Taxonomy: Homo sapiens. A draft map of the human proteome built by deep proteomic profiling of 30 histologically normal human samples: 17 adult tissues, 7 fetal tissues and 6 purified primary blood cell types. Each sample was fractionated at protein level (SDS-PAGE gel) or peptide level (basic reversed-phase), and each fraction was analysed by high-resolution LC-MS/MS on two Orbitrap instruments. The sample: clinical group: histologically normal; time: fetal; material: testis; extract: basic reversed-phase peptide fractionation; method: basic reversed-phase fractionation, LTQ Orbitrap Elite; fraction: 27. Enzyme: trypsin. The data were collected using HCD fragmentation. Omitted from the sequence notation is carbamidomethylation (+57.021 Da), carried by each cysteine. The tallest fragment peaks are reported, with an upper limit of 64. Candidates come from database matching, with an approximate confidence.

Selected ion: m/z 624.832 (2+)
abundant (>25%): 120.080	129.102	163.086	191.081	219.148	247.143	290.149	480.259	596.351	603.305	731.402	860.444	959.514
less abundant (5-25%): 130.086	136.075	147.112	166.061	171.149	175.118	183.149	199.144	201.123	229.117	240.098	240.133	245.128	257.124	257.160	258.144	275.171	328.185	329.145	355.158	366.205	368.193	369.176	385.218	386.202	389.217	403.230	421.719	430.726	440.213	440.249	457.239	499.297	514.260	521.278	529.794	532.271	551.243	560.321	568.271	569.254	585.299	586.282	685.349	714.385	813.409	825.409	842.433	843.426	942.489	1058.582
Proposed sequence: (carb)-FVVEKAEQQK - 99%
PTMs: carbamylation on the N-terminus
Chemical formula: C55H89N15O18
Calculated monoisotopic mass: 1247.6510 Da
Matched intensity: 78%
Cleavages seen: 9 of 9
Source protein: Prohibitin 1 (PHB1, P35232)
Taxon: Homo sapiens
Measured neutral mass: 1247.649 Da
Ions assigned:
120.080	imm(F)
129.102	y1-H2O
130.086	y1-NH3
147.112	y1
163.086	a1
171.149	int(VV-CO)
191.081	b1
199.144	int(VV)
201.123	int(VE-CO)
229.117	int(VE)
257.124	int(QQ)
257.160	y2-H2O
258.144	y2-NH3
275.171	y2
290.149	b2
328.185	int(VVE)
329.145	int(AEQ)
366.205	y6++
385.218	y3-H2O
386.202	y3-NH3
389.217	b3
403.230	y3
421.719	y7-H2O++
430.726	y7++
457.239	int(KAEQ)
480.259	y8++
514.260	y4-H2O
521.278	y9-NH3++
529.794	y9++
532.271	y4
585.299	y5-H2O
586.282	y5-NH3
603.305	y5
731.402	y6
842.433	y7-H2O
843.426	y7-NH3
860.444	y7
942.489	y8-NH3
959.514	y8
1058.582	y9